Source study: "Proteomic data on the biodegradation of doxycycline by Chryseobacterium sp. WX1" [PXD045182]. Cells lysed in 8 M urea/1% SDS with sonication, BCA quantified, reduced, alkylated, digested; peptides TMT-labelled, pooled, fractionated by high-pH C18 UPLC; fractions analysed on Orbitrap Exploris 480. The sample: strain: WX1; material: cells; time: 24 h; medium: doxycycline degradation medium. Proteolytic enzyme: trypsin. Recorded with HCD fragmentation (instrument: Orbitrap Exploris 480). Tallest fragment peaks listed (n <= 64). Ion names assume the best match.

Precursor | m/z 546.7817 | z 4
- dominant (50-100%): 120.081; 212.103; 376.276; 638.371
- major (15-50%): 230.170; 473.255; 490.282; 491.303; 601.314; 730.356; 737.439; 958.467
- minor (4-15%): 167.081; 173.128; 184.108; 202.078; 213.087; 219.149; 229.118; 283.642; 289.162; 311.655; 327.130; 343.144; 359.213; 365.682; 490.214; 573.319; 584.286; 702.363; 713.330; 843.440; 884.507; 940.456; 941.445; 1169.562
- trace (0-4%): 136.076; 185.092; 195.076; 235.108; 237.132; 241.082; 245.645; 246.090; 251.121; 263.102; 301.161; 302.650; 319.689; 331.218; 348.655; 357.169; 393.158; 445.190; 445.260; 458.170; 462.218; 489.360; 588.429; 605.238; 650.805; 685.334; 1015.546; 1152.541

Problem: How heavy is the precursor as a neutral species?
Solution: 2183.098 Da, where the mass equals 4 times (m/z − 1.00728).

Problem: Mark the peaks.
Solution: 376.28 y1 +K(tmt), 491.30 y2 +D, 638.37 y3 +F, 319.69 y3 2+, 737.44 y4 +V, 884.51 y5 +F, 1015.55 y6 +M, 359.21 b1 +(tmt)-E, 473.26 b2 +N, 601.31 b3 +Q, 730.36 b4 +E, 843.44 b5 +L, 958.47 b6 +D, 1169.56 b8 +PN, 584.29 b3-NH3, 713.33 b4-NH3, 940.46 b6-H2O, 941.45 b6-NH3, 1152.54 b8-NH3, 331.22 a1, 445.26 a2, 573.32 a3, 702.36 a4, 184.11 int PN-CO, 185.09 int DP-CO, 212.10 int PN, 213.09 int DP, 229.12 int LD, 235.11 int FD-CO, 246.09 int NM, 263.10 int FD, 327.13 int DPN, 343.14 int PNM, 393.16 int NMF, 458.17 int DPNM, 490.21 int PNMF, 120.08 imm. F, 230.17 intact tag

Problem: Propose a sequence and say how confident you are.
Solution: (tmt)-ENQELDPNMFVFDK(tmt)
Estimated confidence: confident, 99%

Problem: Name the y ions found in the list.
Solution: y1, y2, y3, y4, y5 and y6.

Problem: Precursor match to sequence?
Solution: +0.1 ppm, based on a calculated m/z of 546.7816.

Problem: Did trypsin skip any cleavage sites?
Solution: Zero.

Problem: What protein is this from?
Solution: Outer membrane lipoprotein carrier protein LolA (EG352_02330, A0A1Z3VZT5, Chryseobacterium indologenes), residues 191 to 204; number of other genes with the same peptide: 2.